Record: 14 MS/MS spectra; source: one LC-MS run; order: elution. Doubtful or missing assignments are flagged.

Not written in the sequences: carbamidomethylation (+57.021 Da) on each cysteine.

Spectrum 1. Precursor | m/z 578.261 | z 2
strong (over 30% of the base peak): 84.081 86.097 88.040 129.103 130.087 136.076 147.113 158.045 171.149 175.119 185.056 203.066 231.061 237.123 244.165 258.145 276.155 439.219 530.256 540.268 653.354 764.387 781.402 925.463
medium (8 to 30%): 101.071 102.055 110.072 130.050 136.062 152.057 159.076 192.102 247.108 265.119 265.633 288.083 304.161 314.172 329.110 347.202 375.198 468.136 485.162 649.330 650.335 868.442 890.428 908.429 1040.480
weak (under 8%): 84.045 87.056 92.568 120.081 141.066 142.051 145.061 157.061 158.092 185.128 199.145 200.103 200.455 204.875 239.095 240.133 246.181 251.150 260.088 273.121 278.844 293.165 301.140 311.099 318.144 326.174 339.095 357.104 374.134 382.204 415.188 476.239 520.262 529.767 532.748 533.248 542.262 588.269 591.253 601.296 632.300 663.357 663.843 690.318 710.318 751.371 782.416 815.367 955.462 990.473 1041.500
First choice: N[+0.9840]DGSQITYEK, 99%
Molecular formula: C48H74N12O21; Monoisotopic mass: 1154.5091 Da; Explained intensity: 60%; Source protein: Apoptosis-inducing factor 1, mitochondrial (AIFM1, O95831); Observed mass: 1154.507 Da
Peak labels: y1 +K at 147.113 | y2 +E at 276.155 | y3 +Y at 439.219 | y4 +T at 540.268 | y5 +I at 653.354 | y6 +Q at 781.402 | y7 +S at 868.442 | y8 +G at 925.463 | b2 +N[+0.9840]D at 231.061 | b3 +G at 288.083 | y1-H2O at 129.103 | y1-NH3 at 130.087 | y2-H2O at 258.145 | y6-NH3 at 764.387 | y6-H2O++ at 382.204 | y8-NH3 at 908.429 | b4-H2O at 357.104 | b5-H2O at 485.162 | a1 at 88.040 | a2 at 203.066 | a3 at 260.088 | internal GS at 145.061 | internal TY-CO at 237.123 | internal TY-H2O at 247.108 | internal TY at 265.119 | internal GSQ at 273.121 | imm E-H2O at 84.045 | imm K-NH3 at 84.081 | imm L/I at 86.097 | imm Q at 101.071 | imm E at 102.055 | imm Y at 136.076

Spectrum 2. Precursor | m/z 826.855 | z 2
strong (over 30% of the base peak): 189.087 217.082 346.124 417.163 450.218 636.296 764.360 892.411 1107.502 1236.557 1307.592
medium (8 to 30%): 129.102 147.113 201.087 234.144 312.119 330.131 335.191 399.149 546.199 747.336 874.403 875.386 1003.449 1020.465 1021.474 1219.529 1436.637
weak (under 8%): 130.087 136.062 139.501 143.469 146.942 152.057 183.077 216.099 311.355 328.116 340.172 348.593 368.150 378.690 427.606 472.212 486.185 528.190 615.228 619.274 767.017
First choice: SEEAESQQQWDTSK, 99%
Molecular formula: C67H101N19O30; Monoisotopic mass: 1651.6962 Da; Explained intensity: 93%; Source protein: Spectrin beta chain, non-erythrocytic 1 (SPTBN1, Q01082); Observed mass: 1651.695 Da
Peak labels: y1 +K at 147.113 | y2 +S at 234.144 | y3 +T at 335.191 | y4 +D at 450.218 | y5 +W at 636.296 | y6 +Q at 764.360 | y7 +Q at 892.411 | y8 +Q at 1020.465 | y9 +S at 1107.502 | y10 +E at 1236.557 | y11 +A at 1307.592 | y12 +E at 1436.637 | b2 +SE at 217.082 | b3 +E at 346.124 | b4 +A at 417.163 | b5 +E at 546.199 | y1-H2O at 129.102 | y1-NH3 at 130.087 | y5-NH3 at 619.274 | y6-NH3 at 747.336 | y7-H2O at 874.403 | y7-NH3 at 875.386 | y8-NH3 at 1003.449 | y10-NH3 at 1219.529 | b3-H2O at 328.116 | b4-H2O at 399.149 | b5-H2O at 528.190 | b6-H2O at 615.228 | a2 at 189.087 | internal EA-H2O at 183.077 | internal EA at 201.087 | internal SQ at 216.099 | internal EEA-H2O at 312.119 | internal EEA at 330.131 | internal SQQQ at 472.212 | y8 13C at 1021.474

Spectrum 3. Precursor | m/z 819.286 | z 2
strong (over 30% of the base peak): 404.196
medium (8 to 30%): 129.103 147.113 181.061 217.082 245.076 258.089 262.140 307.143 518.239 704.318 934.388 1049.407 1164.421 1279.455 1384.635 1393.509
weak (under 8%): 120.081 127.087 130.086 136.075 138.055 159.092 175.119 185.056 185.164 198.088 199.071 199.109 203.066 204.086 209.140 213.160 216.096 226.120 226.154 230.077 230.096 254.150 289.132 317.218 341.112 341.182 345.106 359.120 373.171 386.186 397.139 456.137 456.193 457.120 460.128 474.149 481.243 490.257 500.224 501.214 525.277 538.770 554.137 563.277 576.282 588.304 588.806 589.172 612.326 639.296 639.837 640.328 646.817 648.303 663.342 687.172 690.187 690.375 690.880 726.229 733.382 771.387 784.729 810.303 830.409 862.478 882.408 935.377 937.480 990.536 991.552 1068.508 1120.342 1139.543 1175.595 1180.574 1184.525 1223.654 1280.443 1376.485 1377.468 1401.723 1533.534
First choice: DENDDDDDWNPCK, 99%
Molecular formula: C64H88N18O31S; Monoisotopic mass: 1636.5584 Da; Explained intensity: 60%; Source protein: Importin subunit beta-1 (KPNB1, Q14974); Observed mass: 1636.557 Da
Peak labels: y1 +K at 147.113 | y2 +C at 307.143 | y3 +P at 404.196 | y4 +N at 518.239 | y5 +W at 704.318 | y8 +DDD at 1049.407 | y9 +D at 1164.421 | y10 +D at 1279.455 | y11 +N at 1393.509 | b2 +DE at 245.076 | b3 +N at 359.120 | b4 +D at 474.149 | b5 +D at 589.172 | b9 at 1120.342 | y1-H2O at 129.103 | y1-NH3 at 130.086 | y2-H2O at 289.132 | y3-H2O at 386.186 | y4-NH3 at 501.214 | y11-NH3 at 1376.485 | b3-H2O at 341.112 | b4-H2O at 456.137 | b4-NH3 at 457.120 | b6-NH3 at 687.172 | a2 at 217.082 | internal ND at 230.077 | internal PC-CO at 230.096 | internal PC at 258.089 | internal NDD at 345.106 | internal NDDD at 460.128 | imm W at 159.092

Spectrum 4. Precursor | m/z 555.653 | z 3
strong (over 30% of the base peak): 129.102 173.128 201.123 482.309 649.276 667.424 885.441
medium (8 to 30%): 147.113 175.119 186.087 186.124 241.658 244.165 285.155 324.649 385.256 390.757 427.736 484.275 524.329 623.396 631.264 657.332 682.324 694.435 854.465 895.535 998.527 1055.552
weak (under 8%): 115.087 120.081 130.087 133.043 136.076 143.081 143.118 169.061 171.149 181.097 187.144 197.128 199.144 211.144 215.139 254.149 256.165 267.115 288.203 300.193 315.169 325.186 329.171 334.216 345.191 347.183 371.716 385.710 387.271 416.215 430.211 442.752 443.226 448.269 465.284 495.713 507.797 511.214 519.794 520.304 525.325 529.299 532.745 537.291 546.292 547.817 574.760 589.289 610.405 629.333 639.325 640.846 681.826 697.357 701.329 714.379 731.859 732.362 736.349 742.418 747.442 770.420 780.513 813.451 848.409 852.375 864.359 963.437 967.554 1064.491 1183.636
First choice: STRPNTLDIGKPPLR, 99%
Molecular formula: C72H125N23O22; Monoisotopic mass: 1663.9370 Da; Explained intensity: 39%; Source protein: C-myc promoter-binding protein (DENND4A, Q7Z401); Observed mass: 1663.937 Da
Peak labels: y1 +R at 175.119 | y2 +L at 288.203 | y3 +P at 385.256 | y4 +P at 482.309 | y4++ at 241.658 | y5 +K at 610.405 | y6 +G at 667.424 | y6++ at 334.216 | y7 +I at 780.513 | y7++ at 390.757 | y8 +D at 895.535 | y8++ at 448.269 | b3 +STR at 345.191 | b6 +PNT at 657.332 | b6++ at 329.171 | b7 +L at 770.420 | b7++ at 385.710 | b8 +D at 885.441 | b8++ at 443.226 | b9 +I at 998.527 | b10 +G at 1055.552 | b11 +K at 1183.636 | b12++ +P at 640.846 | y4-NH3 at 465.284 | b6-H2O at 639.325 | a6 at 629.333 | a7 at 742.418

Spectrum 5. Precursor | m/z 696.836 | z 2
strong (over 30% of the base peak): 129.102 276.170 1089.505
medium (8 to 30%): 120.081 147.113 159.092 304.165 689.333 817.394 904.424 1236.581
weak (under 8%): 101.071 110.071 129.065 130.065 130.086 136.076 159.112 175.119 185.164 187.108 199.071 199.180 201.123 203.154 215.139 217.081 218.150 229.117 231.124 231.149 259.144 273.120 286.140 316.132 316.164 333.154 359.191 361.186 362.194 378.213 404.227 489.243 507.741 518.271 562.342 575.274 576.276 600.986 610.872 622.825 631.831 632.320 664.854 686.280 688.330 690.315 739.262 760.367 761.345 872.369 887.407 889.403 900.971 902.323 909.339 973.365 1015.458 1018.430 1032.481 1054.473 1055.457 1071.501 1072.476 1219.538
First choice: [+43.0058]-IFGQSGAGNNWAK, 99%
Molecular formula: C61H89N19O19; Monoisotopic mass: 1391.6582 Da; Explained intensity: 76%; Source protein: Tubulin beta-3 chain (TUBB3, Q13509); Observed mass: 1391.657 Da
Peak labels: y1 +K at 147.113 | y2 +A at 218.150 | y3 +W at 404.227 | y4 +N at 518.271 | y6 +GN at 689.333 | y7 +A at 760.367 | y8 +G at 817.394 | y9 +S at 904.424 | y10 +Q at 1032.481 | y11 +G at 1089.505 | y12 +F at 1236.581 | b2 +[+43.0058]-IF at 304.165 | b3 +G at 361.186 | b4 +Q at 489.243 | b5 +S at 576.276 | y1-NH3 at 130.086 | y2-NH3 at 201.123 | y10-NH3 at 1015.458 | y10-H2O++ at 507.741 | y11-H2O at 1071.501 | y11-NH3 at 1072.476 | y12-NH3 at 1219.538 | a1 at 129.102 | a2 at 276.170 | internal GA at 129.065 | internal GQS at 273.120 | internal FGQ at 333.154 | imm Q at 101.071 | imm F at 120.081 | imm W at 159.092

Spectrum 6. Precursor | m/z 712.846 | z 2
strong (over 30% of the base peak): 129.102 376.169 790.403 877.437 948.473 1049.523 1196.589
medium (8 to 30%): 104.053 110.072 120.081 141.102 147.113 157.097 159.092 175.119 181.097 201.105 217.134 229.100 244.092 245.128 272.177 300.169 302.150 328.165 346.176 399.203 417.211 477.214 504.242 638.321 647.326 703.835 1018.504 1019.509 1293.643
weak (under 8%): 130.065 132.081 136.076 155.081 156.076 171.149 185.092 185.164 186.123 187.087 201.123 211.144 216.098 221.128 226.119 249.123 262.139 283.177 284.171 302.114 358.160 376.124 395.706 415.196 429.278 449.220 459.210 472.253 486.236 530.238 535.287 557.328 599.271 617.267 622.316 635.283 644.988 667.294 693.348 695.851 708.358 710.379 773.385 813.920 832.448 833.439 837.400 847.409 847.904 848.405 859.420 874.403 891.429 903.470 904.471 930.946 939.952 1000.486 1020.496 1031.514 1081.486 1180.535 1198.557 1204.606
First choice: MPFTASPASSTTAR, 99%
Molecular formula: C60H97N17O21S; Monoisotopic mass: 1423.6766 Da; Explained intensity: 64%; Source protein: PDZ and LIM domain protein 1 (PDLIM1, O00151); Observed mass: 1423.677 Da
Peak labels: y1 +R at 175.119 | y5 at 535.287 | y6 +S at 622.316 | y7 +A at 693.348 | y8 +P at 790.403 | y8++ at 395.706 | y9 +S at 877.437 | y10 +A at 948.473 | y11 +T at 1049.523 | y12 +F at 1196.589 | y13 +P at 1293.643 | y13++ at 647.326 | b2 +MP at 229.100 | b3 +F at 376.169 | b4 +T at 477.214 | b6 +AS at 635.283 | y8-NH3 at 773.385 | y9-H2O at 859.420 | y11-H2O at 1031.514 | y13-H2O++ at 638.321 | b3-H2O at 358.160 | b4-H2O at 459.210 | b5-H2O at 530.238 | a2 at 201.105 | a4 at 449.220 | precursor-H2O++ at 703.835 | internal SP-CO at 157.097 | internal SP at 185.092 | internal PF-CO at 217.134 | internal FT-CO at 221.128 | internal PF at 245.128 | internal FT at 249.123 | internal PFT-H2O at 328.165 | internal PFT at 346.176 | internal PFTA at 417.211 | internal PFTAS at 504.242 | imm M at 104.053 | imm F at 120.081

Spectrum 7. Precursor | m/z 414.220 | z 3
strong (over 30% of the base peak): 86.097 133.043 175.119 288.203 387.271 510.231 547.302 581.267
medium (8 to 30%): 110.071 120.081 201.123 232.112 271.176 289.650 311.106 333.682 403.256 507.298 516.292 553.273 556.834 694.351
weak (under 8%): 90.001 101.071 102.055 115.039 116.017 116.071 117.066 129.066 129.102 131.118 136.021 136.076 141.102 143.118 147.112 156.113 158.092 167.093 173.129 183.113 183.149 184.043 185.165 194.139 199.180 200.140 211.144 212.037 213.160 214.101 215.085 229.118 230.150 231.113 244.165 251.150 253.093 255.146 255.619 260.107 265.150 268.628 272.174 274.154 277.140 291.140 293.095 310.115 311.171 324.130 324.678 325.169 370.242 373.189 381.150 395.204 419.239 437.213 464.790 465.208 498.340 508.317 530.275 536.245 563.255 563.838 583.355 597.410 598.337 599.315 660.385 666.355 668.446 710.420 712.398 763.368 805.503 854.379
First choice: QVLHSQ[+0.9840]CVLR, 65%; alternatively Q[+0.9840]VLHSQCVLR, 35%
Source protein: FERM domain-containing protein 6 (FRMD6, Q96NE9); Observed mass: 1239.638 Da
Peak labels (first sequence): y1 +R at 175.119 | y2 +L at 288.203 | y3 +V at 387.271 | y3++ at 194.139 | y4 +C at 547.302 | y4++ at 274.154 | y6 +SQ[+0.9840] at 763.368 | b6 at 694.351 | b7 +C at 854.379 | y1-NH3 at 158.092 | y2-NH3 at 271.176 | y3-NH3 at 370.242 | y4-NH3 at 530.275 | y6-H2O++ at 373.189 | a1 at 101.071 | a2 at 200.140 | a6 at 666.355 | internal VL-CO at 185.165 | internal VL at 213.160 | internal CV-CO at 232.112 | internal LH at 251.150 | internal CV at 260.107 | imm L/I at 86.097 | imm H at 110.071 | imm C(cam) at 133.043

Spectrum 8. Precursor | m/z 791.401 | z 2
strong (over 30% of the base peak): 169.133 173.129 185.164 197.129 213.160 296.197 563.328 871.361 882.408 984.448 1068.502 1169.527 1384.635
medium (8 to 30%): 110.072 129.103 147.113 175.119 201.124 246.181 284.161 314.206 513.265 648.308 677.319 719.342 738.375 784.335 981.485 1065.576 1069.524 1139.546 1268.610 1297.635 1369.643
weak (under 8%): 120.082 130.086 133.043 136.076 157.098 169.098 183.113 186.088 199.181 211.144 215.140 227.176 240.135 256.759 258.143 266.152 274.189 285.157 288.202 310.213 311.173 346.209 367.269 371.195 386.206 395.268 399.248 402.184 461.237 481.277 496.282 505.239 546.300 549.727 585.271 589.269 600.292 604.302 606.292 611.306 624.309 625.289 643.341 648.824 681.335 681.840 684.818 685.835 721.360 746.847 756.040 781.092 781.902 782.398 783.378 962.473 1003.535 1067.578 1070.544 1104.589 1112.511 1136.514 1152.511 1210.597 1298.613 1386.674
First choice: LVTVGQLSCYDQAK, 99%
Molecular formula: C68H112N18O23S; Monoisotopic mass: 1580.7868 Da; Explained intensity: 41%; Source protein: Mitochondrial dicarboxylate carrier (SLC25A10, Q9UBX3); Observed mass: 1580.787 Da
Peak labels: y1 +K at 147.113 | y3 +QA at 346.209 | y4 +D at 461.237 | y5 +Y at 624.309 | y6 +C at 784.335 | y7 +S at 871.361 | y8 +L at 984.448 | y9 +Q at 1112.511 | y10 +G at 1169.527 | y10++ at 585.271 | y11 +V at 1268.610 | y12 +T at 1369.643 | b2 +LV at 213.160 | b3 +T at 314.206 | y1-H2O at 129.103 | y1-NH3 at 130.086 | y2-NH3 at 201.124 | y5-H2O at 606.292 | y10-NH3 at 1152.511 | b3-H2O at 296.197 | b4-H2O at 395.268 | a2 at 185.164 | precursor-H2O++ at 782.398 | internal TVG-H2O at 240.135 | internal TVG at 258.143 | internal VGQ at 285.157 | internal TVGQ at 386.206 | imm C(cam) at 133.043 | imm Y at 136.076

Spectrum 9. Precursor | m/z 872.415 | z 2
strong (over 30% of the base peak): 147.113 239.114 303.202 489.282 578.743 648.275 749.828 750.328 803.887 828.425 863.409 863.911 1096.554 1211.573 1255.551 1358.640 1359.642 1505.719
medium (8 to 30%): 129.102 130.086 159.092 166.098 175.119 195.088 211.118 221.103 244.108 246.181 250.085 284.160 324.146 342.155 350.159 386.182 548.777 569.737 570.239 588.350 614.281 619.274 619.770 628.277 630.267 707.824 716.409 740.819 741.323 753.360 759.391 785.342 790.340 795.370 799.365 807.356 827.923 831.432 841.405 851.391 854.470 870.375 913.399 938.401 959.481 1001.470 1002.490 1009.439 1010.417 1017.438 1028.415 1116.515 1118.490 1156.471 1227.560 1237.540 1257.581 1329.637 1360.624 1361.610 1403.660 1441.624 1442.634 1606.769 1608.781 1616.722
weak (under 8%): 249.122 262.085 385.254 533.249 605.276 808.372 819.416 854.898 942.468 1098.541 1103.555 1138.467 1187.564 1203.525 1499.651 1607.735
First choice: HTFFDHQDQVWGVK, 99%
Molecular formula: C81H110N22O22; Monoisotopic mass: 1742.8165 Da; Explained intensity: 74%; Source protein: Superkiller complex protein 8 (SKIC8, Q9GZS3); Observed mass: 1742.815 Da
Peak labels: y1 +K at 147.113 | y2 +V at 246.181 | y3 +G at 303.202 | y4 +W at 489.282 | y5 +V at 588.350 | y6 +Q at 716.409 | y7 +D at 831.432 | y8 +Q at 959.481 | y9 +H at 1096.554 | y9++ at 548.777 | y10 +D at 1211.573 | y11 +F at 1358.640 | y12 +F at 1505.719 | y12++ at 753.360 | y13 +T at 1606.769 | y13++ at 803.887 | b2 +HT at 239.114 | b3 +F at 386.182 | b4 +F at 533.249 | b5 +D at 648.275 | b6 +H at 785.342 | b7 +Q at 913.399 | b8 +D at 1028.415 | b9 +Q at 1156.471 | b9++ at 578.743 | b10 +V at 1255.551 | b10++ at 628.277 | b11 +W at 1441.624 | b12++ +G at 749.828 | b13++ +V at 799.365 | y1-H2O at 129.102 | y1-NH3 at 130.086 | y8-NH3 at 942.468 | y13-NH3++ at 795.370 | b2-H2O at 221.103 | b5-H2O at 630.267 | b8-H2O at 1010.417 | b9-H2O at 1138.467 | b9-H2O++ at 569.737 | b10-H2O at 1237.540 | b10-H2O++ at 619.274 | b10-NH3++ at 619.770 | b12-H2O++ at 740.819 | b12-NH3++ at 741.323 | a2 at 211.118 | a10 at 1227.560 | precursor-H2O++ at 863.409 | precursor-NH3++ at 863.911 | internal WG at 244.108 | internal TF at 249.122 | imm W at 159.092 | b9-H2O++ 13C at 570.239 | b12++ 13C at 750.328 | y11 13C at 1359.642 | b11 13C at 1442.634

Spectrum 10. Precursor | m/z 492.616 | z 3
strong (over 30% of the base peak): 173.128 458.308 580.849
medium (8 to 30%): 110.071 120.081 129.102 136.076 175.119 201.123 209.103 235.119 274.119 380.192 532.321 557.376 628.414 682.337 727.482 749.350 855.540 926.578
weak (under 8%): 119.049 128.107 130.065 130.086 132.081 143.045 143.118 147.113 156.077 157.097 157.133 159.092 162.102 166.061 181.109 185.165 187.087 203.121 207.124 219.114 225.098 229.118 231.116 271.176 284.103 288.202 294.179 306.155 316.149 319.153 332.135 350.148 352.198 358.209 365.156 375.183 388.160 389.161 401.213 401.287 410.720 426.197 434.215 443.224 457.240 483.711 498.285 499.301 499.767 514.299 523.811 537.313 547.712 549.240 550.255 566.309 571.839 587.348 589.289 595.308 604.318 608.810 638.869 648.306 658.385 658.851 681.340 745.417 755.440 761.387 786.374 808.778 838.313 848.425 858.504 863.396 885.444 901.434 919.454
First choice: SLDPHAQVAVGILR, 99%
Molecular formula: C65H110N20O19; Monoisotopic mass: 1474.8256 Da; Explained intensity: 64%; Source protein: Glycogen debranching enzyme (AGL, P35573); Observed mass: 1474.826 Da
Peak labels: y1 +R at 175.119 | y2 +L at 288.202 | y3 +I at 401.287 | y4 +G at 458.308 | y5 +V at 557.376 | y6 +A at 628.414 | y7 +V at 727.482 | y8 +Q at 855.540 | y9 +A at 926.578 | y10++ +H at 532.321 | y11++ +P at 580.849 | b2 +SL at 201.123 | b3 +D at 316.149 | b7 at 749.350 | b7++ at 375.183 | b8 +V at 848.425 | b9 +A at 919.454 | y2-NH3 at 271.176 | y10-NH3++ at 523.811 | a2 at 173.128 | internal VG-CO at 129.102 | internal VG at 157.097 | internal HA-CO at 181.109 | internal PH-CO at 207.124 | internal HA at 209.103 | internal LD at 229.118 | internal PH at 235.119 | internal PHA at 306.155 | internal DPH at 350.148 | internal PHAQ at 434.215 | internal PHAQVA at 604.318 | imm H at 110.071

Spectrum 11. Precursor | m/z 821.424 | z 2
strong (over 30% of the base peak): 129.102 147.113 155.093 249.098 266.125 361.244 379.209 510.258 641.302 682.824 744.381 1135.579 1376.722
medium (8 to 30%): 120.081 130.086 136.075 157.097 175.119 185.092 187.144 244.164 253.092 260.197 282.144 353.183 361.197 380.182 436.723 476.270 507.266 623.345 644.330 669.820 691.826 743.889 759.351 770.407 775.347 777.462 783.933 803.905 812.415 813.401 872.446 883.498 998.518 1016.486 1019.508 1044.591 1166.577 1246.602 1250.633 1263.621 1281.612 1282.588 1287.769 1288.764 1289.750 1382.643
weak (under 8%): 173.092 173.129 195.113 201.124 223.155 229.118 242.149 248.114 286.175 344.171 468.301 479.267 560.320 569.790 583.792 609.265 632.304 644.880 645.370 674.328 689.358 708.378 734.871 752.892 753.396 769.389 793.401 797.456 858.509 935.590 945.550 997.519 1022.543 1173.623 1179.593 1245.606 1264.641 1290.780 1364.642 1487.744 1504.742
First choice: HQLQHDLFFDTLK, 99%
Molecular formula: C76H112N20O21; Monoisotopic mass: 1640.8311 Da; Explained intensity: 69%; Source protein: Glycine dehydrogenase (decarboxylating), mitochondrial (GLDC, P23378); Observed mass: 1640.833 Da
Peak labels: y1 +K at 147.113 | y2 +L at 260.197 | y3 +T at 361.244 | y4 +D at 476.270 | y5 +F at 623.345 | y6 +F at 770.407 | y7 +L at 883.498 | y8 +D at 998.518 | y9 +H at 1135.579 | y10 +Q at 1263.621 | y11 +L at 1376.722 | y12++ +Q at 752.892 | b2 +HQ at 266.125 | b3 +L at 379.209 | b4 +Q at 507.266 | b5 +H at 644.330 | b6 +D at 759.351 | b6++ at 380.182 | b7 +L at 872.446 | b7++ at 436.723 | b8 +F at 1019.508 | b8++ at 510.258 | b9 +F at 1166.577 | b9++ at 583.792 | b10 +D at 1281.612 | b10++ at 641.302 | b11 +T at 1382.643 | b11++ at 691.826 | y1-H2O at 129.102 | y1-NH3 at 130.086 | y10-H2O at 1245.606 | y10-NH3 at 1246.602 | y12-NH3 at 1487.744 | y12-H2O++ at 743.889 | y12-NH3++ at 744.381 | b2-H2O at 248.114 | b2-NH3 at 249.098 | b3-H2O at 361.197 | b10-H2O++ at 632.304 | b11-H2O at 1364.642 | b11-H2O++ at 682.824 | precursor-H2O++ at 812.415 | internal DL-CO at 201.124 | internal DL at 229.118 | internal QL at 242.149 | internal HD at 253.092 | imm F at 120.081 | y12++ 13C at 753.396

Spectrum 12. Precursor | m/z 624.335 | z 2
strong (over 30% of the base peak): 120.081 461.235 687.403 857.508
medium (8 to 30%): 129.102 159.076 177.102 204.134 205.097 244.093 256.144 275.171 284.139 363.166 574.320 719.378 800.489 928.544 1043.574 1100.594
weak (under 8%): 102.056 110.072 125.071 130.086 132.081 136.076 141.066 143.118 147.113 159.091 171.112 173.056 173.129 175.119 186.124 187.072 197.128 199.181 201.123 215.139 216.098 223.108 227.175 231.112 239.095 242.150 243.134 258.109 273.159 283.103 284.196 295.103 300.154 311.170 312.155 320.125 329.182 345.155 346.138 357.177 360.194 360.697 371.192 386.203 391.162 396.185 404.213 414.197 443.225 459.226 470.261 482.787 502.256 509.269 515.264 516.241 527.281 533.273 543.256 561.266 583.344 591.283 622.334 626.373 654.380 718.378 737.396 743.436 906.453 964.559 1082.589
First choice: FGN[+0.9840]AGLLLGEAGK, 99%
Molecular formula: C56H90N14O18; Monoisotopic mass: 1246.6558 Da; Explained intensity: 76%; Source protein: Very long-chain specific acyl-CoA dehydrogenase, mitochondrial (ACADVL, P49748); Observed mass: 1246.655 Da
Peak labels: y1 +K at 147.113 | y2 +G at 204.134 | y3 +A at 275.171 | y4 +E at 404.213 | y5 +G at 461.235 | y6 +L at 574.320 | y7 +L at 687.403 | y8 +L at 800.489 | y9 +G at 857.508 | y10 +A at 928.544 | y11 +N[+0.9840] at 1043.574 | y12 +G at 1100.594 | b2 +FG at 205.097 | b3 +N[+0.9840] at 320.125 | b4 +A at 391.162 | b6 +GL at 561.266 | y1-H2O at 129.102 | y1-NH3 at 130.086 | y2-H2O at 186.124 | y4-H2O at 386.203 | y5-H2O at 443.225 | y12-H2O at 1082.589 | b6-H2O at 543.256 | a2 at 177.102 | a4 at 363.166 | a6 at 533.273 | internal GL-CO at 143.118 | internal N[+0.9840]A-CO at 159.076 | internal GL at 171.112 | internal GN[+0.9840] at 173.056 | internal N[+0.9840]A at 187.072 | internal LL-CO at 199.181 | internal LL at 227.175 | internal AGL at 242.150 | internal GN[+0.9840]A at 244.093 | internal GEA at 258.109 | internal GLL at 284.196 | internal LGE at 300.154 | internal N[+0.9840]AGL at 357.177 | internal LGEA at 371.192 | imm E at 102.056 | imm F at 120.081

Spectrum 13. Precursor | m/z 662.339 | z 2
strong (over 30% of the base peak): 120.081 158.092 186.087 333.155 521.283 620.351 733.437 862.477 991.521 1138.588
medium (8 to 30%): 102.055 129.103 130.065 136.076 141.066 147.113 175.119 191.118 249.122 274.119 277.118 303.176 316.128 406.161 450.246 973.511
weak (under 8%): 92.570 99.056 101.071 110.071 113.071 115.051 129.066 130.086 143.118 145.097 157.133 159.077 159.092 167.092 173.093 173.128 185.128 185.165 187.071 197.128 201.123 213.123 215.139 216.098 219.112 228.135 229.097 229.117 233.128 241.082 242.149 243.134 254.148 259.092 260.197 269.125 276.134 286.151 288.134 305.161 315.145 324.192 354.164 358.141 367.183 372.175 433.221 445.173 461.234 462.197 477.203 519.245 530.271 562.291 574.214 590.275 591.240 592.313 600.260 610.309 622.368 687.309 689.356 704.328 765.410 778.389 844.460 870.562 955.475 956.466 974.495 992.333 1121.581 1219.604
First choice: NAFEELVAFQR, 99%
Molecular formula: C60H90N16O18; Monoisotopic mass: 1322.6619 Da; Explained intensity: 83%; Source protein: DNA replication licensing factor MCM3 (MCM3, P25205); Observed mass: 1322.663 Da
Peak labels: y1 +R at 175.119 | y2 +Q at 303.176 | y3 +F at 450.246 | y4 +A at 521.283 | y5 +V at 620.351 | y6 +L at 733.437 | y7 +E at 862.477 | y8 +E at 991.521 | y9 +F at 1138.588 | b2 +NA at 186.087 | b3 +F at 333.155 | b4 +E at 462.197 | b5 +E at 591.240 | b6 +L at 704.328 | y2-NH3 at 286.151 | y3-NH3 at 433.221 | y7-H2O at 844.460 | y8-H2O at 973.511 | y8-NH3 at 974.495 | b3-H2O at 315.145 | b3-NH3 at 316.128 | b4-NH3 at 445.173 | b5-NH3 at 574.214 | a2 at 158.092 | a3 at 305.161 | internal AF-CO at 191.118 | internal EL-CO at 215.139 | internal AF at 219.112 | internal EE-H2O at 241.082 | internal EL at 243.134 | internal FE-CO at 249.122 | internal EE at 259.092 | internal FQ at 276.134 | internal FE at 277.118 | internal EEL-H2O at 354.164 | internal EEL at 372.175 | internal FEE at 406.161 | internal FEEL at 519.245 | imm Q at 101.071 | imm E at 102.055 | imm F at 120.081

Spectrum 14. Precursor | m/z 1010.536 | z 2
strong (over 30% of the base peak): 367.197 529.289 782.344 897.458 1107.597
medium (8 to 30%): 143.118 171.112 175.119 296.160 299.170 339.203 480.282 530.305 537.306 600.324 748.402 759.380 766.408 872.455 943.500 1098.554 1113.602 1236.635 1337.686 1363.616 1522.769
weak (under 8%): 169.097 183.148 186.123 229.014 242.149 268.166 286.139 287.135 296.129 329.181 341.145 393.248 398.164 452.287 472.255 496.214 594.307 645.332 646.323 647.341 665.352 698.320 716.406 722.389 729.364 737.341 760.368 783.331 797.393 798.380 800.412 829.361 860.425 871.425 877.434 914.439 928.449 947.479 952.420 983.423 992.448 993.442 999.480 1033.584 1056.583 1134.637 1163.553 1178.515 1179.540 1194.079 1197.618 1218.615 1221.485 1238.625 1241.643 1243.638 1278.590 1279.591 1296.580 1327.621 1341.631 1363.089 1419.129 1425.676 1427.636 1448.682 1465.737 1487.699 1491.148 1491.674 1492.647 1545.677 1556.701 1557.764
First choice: QLAALGQTEPLPAEAPWAR selected as M+1, 90%
Molecular formula: C91H143N25O27; Monoisotopic mass: 2018.0585 Da; Explained intensity: 57%; Source protein: Rho guanine nucleotide exchange factor 2 (ARHGEF2, Q92974); Observed mass: 2019.057 Da (M+1 peak)
Peak labels: y1 +R at 175.119 | y4 +PWA at 529.289 | y5 +A at 600.324 | y6 +E at 729.364 | y7 +A at 800.412 | y8 +P at 897.458 | y10 +PL at 1107.597 | y11 +E at 1236.635 | y12 +T at 1337.686 | y13 +Q at 1465.737 | y14 +G at 1522.769 | b2 +QL at 242.149 | y11-H2O at 1218.615 | b3-NH3 at 296.160 | b4-NH3 at 367.197 | b5-NH3 at 480.282 | b6-NH3 at 537.306 | b8-NH3 at 766.408 | internal LG-CO at 143.118 | internal PA at 169.097 | internal LG at 171.112 | internal GQT at 287.135 | internal LGQ at 299.170

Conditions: This sample is of Homo sapiens origin. Experimental condition: run type: fraction series; strain: Hep3B; material: cells; health: hepatocellular carcinoma; method: Q Exactive, data-dependent LC-MS/MS; fraction: fraction 9. Fragmentation was done with HCD.